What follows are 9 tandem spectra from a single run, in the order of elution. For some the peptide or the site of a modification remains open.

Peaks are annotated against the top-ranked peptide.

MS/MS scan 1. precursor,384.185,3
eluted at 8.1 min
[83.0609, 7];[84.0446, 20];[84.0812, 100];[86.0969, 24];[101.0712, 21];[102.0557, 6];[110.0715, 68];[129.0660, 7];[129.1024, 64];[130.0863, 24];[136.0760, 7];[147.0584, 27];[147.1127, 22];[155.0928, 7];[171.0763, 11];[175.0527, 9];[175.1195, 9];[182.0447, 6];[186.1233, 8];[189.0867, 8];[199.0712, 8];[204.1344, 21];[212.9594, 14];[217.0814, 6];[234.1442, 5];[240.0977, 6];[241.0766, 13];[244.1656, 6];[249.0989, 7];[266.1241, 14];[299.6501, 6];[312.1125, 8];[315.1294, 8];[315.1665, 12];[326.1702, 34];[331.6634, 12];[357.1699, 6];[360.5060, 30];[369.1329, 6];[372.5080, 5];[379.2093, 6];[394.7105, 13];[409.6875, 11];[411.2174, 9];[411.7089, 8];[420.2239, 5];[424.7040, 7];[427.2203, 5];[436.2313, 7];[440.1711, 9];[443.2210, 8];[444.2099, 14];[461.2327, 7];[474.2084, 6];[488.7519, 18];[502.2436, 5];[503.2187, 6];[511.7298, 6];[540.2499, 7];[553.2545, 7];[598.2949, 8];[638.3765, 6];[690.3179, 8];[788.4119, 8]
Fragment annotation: 147.11 y1 +K | 204.13 y2 +G | 461.23 y4 +QE | 598.29 y5 +H | 299.65 y5++ | 420.22 y7++ +QL | 488.75 y8++ +H | 326.17 y8+++ | 540.25 y9++ +C | 360.51 y9+++ | 175.05 b2 +AC | 312.11 b3 +H | 440.17 b4 +Q | 553.25 b5 +L | 690.32 b6 +H | 409.69 b7++ +Q | 474.21 b8++ +E | 129.10 y1-H2O | 130.09 y1-NH3 | 186.12 y2-H2O | 315.17 y3-H2O | 443.22 y4-H2O | 444.21 y4-NH3 | 411.22 y7-H2O++ | 411.71 y7-NH3++ | 147.06 a2 | 315.13 QEG internal | 369.13 CHQ internal | 379.21 HQL internal | 84.04 imm. E-H2O | 84.08 imm. K-NH3 | 86.10 imm. L/I | 101.07 imm. Q | 102.06 imm. E | 110.07 imm. H
Sequences that fit:
* ACHQLHQEGK | secure, 99%
Formula: C47H75N17O15S; Monoisotopic mass: 1149.5349 Da; Bond coverage: 9 of 9; Neutral mass: 1149.533 Da

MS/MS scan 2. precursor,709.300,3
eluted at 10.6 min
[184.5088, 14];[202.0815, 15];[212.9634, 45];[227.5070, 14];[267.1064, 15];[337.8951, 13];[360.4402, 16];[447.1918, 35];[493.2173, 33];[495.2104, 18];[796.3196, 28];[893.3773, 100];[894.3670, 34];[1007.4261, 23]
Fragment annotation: 493.22 y4 | 796.32 y7 +SSE | 893.38 y8 +P | 447.19 y8++ | 1007.43 y9 +N | 202.08 b2 +SN | 495.21 y9-H2O++
Sequences that fit:
* SNSEAQSQGTQNPSSEGSC[Propionamide]R via the M+1 peak | probable, 90%
Formula: C79H129N29O38S; Monoisotopic mass: 2123.8774 Da; Bond coverage: 5 of 19; Source protein: Inositol polyphosphate 1-phosphatase (INPP1, P21327); Neutral mass: 2124.878 Da (M+1 peak)

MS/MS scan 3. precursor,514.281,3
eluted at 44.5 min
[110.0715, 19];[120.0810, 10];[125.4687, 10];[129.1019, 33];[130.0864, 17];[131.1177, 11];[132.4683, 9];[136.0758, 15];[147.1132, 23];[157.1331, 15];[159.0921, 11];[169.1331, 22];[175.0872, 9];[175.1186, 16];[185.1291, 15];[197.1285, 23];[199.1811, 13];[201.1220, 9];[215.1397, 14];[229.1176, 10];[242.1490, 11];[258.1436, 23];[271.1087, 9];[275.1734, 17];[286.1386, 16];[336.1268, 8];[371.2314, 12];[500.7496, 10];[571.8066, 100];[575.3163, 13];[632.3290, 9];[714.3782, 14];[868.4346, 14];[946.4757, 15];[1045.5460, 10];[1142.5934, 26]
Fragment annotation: 147.11 y1 +K | 275.17 y2 +Q | 575.32 y5 +GKD | 946.48 y8 +EEL | 1045.55 y9 +V | 1142.59 y10 +P | 571.81 y10++ | 714.38 y13++ +N[Deamidated]GI | 229.12 b2 +IN[Deamidated] | 286.14 b3 +G | 129.10 y1-H2O | 130.09 y1-NH3 | 201.12 a2 | 258.14 a3 | 169.13 PV-CO internal | 197.13 PV internal
Sequences that fit:
* IN[Deamidated]GIPVEELGKDQK | secure, 99%
Formula: C67H113N17O24; Monoisotopic mass: 1539.8144 Da; Bond coverage: 9 of 13; Source protein: Neural cell adhesion molecule L1 (L1CAM, A0A3Q1MLS9); Neutral mass: 1539.821 Da

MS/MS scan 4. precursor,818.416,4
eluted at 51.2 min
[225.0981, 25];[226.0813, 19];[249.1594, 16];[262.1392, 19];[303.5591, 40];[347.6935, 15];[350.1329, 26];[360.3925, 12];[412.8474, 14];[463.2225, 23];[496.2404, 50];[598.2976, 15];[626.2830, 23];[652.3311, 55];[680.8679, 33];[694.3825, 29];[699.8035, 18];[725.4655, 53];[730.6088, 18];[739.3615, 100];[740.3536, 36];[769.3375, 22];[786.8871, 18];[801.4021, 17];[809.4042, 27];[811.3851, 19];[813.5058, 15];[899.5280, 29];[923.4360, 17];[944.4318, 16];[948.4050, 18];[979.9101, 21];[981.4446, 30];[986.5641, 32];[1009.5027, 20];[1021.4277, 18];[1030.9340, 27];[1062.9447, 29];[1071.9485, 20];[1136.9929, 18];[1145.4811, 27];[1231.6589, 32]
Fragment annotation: 725.47 y7 | 899.53 y9 +SS | 986.56 y10 +S | 1231.66 y13 +GST | 225.10 b2 +SH | 811.39 b8 | 463.22 b9++ +N | 699.80 b13-NH3++
Sequences that fit:
* SHPSLSTTNQQM[Oxidation]SPVIQSVGSTSSSPALLGVR via the M+1 peak | uncertain, 55%
Neutral mass: 3269.635 Da (M+1 peak)

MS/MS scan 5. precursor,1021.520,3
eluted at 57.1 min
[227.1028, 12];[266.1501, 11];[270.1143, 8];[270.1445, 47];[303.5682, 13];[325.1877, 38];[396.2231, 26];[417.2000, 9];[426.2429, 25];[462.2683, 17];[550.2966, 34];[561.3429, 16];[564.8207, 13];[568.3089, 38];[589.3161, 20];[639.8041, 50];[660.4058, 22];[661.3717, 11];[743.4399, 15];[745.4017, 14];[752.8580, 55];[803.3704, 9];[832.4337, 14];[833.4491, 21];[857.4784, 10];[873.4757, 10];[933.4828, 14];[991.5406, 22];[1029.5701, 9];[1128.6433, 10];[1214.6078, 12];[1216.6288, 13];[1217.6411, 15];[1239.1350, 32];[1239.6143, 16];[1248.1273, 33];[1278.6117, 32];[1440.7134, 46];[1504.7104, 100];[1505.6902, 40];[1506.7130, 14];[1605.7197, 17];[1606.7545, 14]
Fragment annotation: 426.24 y4 | 589.32 y5 +Y | 745.40 y7 +GV | 832.43 y8 +S | 933.48 y9 +T | 1278.61 y12 +PTM[Oxidation] | 639.80 y12++ | 1504.71 y14 +PE | 752.86 y14++ | 803.37 y15++ +T | 1248.13 y24++ | 270.14 b3 +TAP | 568.31 b6 +VQA | 833.45 b9 +PPA | 1029.57 b11 +PV | 1128.64 b12 +V | 1214.61 y12-CH4SO | 1440.71 y14-CH4SO | 1239.14 y24-H2O++ | 1239.61 y24-NH3++ | 550.30 b6-H2O | 227.10 PE internal | 266.15 APP internal | 325.19 PVQ internal | 396.22 APVQ internal | 462.27 PPAPV internal | 561.34 PPAPVV internal
Sequences that fit:
* TAPVQAPPAPVVVTETPEPTM[Oxidation]TSGVYRPPG | probable, 90%
Formula: C136H216N34O44S; Monoisotopic mass: 3061.5430 Da; Bond coverage: 13 of 29; Source protein: CDV3 homolog (CDV3, E1BEM3); Neutral mass: 3061.538 Da; Cleavage: one end was not made by the enzyme

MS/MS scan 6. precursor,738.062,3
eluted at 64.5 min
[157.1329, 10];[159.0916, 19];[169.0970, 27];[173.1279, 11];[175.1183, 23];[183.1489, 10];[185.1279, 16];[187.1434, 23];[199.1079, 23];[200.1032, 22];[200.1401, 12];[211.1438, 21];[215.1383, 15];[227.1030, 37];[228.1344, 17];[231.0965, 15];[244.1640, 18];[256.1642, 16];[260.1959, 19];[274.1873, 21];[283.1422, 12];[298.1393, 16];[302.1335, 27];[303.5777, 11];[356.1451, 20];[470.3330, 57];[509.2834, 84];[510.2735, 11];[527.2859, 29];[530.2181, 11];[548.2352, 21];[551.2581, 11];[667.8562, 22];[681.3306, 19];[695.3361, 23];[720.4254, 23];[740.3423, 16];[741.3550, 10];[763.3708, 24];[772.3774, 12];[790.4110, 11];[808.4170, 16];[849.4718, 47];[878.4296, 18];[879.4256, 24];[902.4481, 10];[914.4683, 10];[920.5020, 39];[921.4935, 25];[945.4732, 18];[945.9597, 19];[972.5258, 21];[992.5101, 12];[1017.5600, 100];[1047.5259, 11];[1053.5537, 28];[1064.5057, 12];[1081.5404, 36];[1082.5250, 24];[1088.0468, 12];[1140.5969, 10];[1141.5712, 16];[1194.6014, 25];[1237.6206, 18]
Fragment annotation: 260.20 y2 +IK | 187.14 y3++ +I | 470.33 y4 +P | 720.43 y6 +SY | 849.47 y7 +E | 920.50 y8 +A | 1017.56 y9 +P | 509.28 y9++ | 790.41 b7 | 1081.54 b10 +YAG | 1194.60 b11 +L | 1064.51 b10-NH3 | 298.14 PAE internal | 548.24 PAESY internal
Sequences that fit:
* TKDLGQFYAGLPAESYPIIK via the M+1 peak | probable, 90%
Formula: C104H159N23O30; Monoisotopic mass: 2210.1623 Da; Bond coverage: 9 of 19; Source protein: EPM2A interacting protein 1 (EPM2AIP1, A0AAA9T2N9); Neutral mass: 2211.164 Da (M+1 peak)

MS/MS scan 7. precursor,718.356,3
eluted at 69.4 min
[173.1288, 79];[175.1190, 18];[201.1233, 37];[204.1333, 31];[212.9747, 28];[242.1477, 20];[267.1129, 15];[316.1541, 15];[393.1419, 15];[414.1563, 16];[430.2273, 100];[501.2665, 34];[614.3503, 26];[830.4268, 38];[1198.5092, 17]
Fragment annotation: 204.13 y2 +GK | 430.23 y4 +PE | 501.27 y5 +A | 614.35 y6 +I | 830.43 y8 +SE | 201.12 b2 +TV | 316.15 b3 +D | 173.13 a2 | 242.15 LQ internal
Sequences that fit:
* TVDTLLQQM[Oxidation]FESEIAPEGK via the M+1 peak | probable, 90%
Formula: C93H150N22O34S; Monoisotopic mass: 2151.0406 Da; Bond coverage: 7 of 18; Source protein: Two pore channel 3 (TPC3, C4IXV8); Neutral mass: 2152.046 Da (M+1 peak)

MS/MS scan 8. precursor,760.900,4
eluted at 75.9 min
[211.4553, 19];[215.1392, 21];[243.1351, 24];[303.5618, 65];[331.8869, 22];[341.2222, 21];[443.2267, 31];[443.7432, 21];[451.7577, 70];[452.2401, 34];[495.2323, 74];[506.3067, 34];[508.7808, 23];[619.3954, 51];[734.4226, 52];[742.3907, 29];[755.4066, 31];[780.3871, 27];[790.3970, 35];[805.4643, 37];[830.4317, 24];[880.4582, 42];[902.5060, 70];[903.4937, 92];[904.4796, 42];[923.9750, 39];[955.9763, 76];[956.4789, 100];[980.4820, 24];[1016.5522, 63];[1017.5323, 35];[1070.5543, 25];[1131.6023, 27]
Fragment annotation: 506.31 y4 | 619.40 y5 +L | 734.42 y6 +D | 805.46 y7 +A | 902.51 y8 +P | 451.76 y8++ | 1017.53 y9 +D | 955.98 y18++ | 495.23 b5 | 790.40 b8 +PPT | 452.24 b9++ +L | 1016.55 b10 +L | 508.78 b10++ | 923.98 y18-CH4SO++ | 443.23 b9-H2O++ | 215.14 TL internal | 956.48 y18++ 13C
Sequences that fit:
* TAHANPPTLLLPVAHM[Oxidation]LDGGDPADLAFLR via the M+1 peak | probable, 85%
Formula: C136H215N37O40S; Monoisotopic mass: 3038.5648 Da; Bond coverage: 11 of 28; Source protein: Mannosyl-oligosaccharide glucosidase (MOGS, A0A3Q1M9D9); Neutral mass: 3039.571 Da (M+1 peak)

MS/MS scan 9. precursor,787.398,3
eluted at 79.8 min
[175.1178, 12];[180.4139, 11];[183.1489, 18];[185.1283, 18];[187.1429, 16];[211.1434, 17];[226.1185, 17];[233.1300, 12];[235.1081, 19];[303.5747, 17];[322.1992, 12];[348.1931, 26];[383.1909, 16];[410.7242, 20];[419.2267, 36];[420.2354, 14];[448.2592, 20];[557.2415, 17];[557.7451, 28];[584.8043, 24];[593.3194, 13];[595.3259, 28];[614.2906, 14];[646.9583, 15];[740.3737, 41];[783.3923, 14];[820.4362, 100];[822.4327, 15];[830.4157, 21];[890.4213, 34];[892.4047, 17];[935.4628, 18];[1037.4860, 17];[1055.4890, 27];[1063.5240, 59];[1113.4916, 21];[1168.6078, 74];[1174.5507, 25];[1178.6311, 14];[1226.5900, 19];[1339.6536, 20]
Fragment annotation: 448.26 y4 | 595.33 y5 +F | 820.44 y7 +PQ | 410.72 y7++ | 935.46 y8 +D | 1063.52 y10 +GA | 1055.49 b8 | 1174.55 y11-NH3 | 890.42 b7-H2O | 1037.49 b8-H2O
Sequences that fit:
* EWKGPFYFIQGADPQFGLMK via the M+1 peak | probable, 90%
Formula: C114H159N25O28S; Monoisotopic mass: 2358.1507 Da; Bond coverage: 6 of 19; Source protein: Serine/threonine-protein phosphatase CPPED1 (CPPED1, Q58DC0); Neutral mass: 2359.172 Da (M+1 peak)

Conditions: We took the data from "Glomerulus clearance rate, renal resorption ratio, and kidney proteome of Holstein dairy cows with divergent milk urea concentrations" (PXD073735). The sample derives from Bos taurus. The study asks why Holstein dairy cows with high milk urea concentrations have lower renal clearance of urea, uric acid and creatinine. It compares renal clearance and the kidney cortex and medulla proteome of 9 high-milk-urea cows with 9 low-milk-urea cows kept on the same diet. Conditions of this sample: strain: German Holstein; material: kidney cortex and medulla; medium: total mixed ration, 15% crude protein. Cleaved with trypsin. The spectra were recorded on Q Exactive HF.